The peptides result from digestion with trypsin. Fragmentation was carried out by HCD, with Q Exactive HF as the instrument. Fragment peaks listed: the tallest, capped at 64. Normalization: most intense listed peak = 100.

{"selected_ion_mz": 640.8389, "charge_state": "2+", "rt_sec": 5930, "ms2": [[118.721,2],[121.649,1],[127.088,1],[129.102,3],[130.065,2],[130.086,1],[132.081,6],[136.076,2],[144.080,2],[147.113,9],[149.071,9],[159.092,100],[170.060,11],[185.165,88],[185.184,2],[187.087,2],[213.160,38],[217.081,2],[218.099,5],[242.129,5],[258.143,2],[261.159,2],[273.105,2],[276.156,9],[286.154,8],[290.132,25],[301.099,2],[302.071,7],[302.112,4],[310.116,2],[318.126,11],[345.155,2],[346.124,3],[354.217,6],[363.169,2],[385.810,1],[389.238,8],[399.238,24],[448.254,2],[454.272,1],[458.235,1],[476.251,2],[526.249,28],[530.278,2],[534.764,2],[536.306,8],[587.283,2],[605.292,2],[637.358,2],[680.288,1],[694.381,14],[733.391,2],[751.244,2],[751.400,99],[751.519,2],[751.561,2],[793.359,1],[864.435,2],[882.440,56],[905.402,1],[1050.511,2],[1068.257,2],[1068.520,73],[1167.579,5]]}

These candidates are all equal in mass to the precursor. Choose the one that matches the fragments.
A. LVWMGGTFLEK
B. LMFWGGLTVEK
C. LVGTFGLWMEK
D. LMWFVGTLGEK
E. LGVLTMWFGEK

Candidate A, LVWMGGTFLEK. b and y ions matched in the spectrum: 14 for A, 3 for B, 6 for C, 3 for D and 3 for E.

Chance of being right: 0.99
Identified fragments: 129.102 -> y1-H2O; 130.086 -> y1-NH3; 147.113 -> y1; 159.092 -> Imm-W; 185.165 -> a2; 213.160 -> b2; 258.143 -> y2-H2O; 261.159 -> int(FL); 276.156 -> y2; 286.154 -> int(VW); 290.132 -> int(WM-CO); 318.126 -> int(WM); 363.169 -> int(GGTF); 389.238 -> y3; 399.238 -> b3; 526.249 -> y9-NH3 2+; 530.278 -> b4; 534.764 -> y9 2+; 536.306 -> y4; 637.358 -> y5; 694.381 -> y6; 733.391 -> y7-H2O; 751.400 -> y7; 864.435 -> y8-H2O; 882.440 -> y8; 1050.511 -> y9-H2O; 1068.520 -> y9; 1167.579 -> y10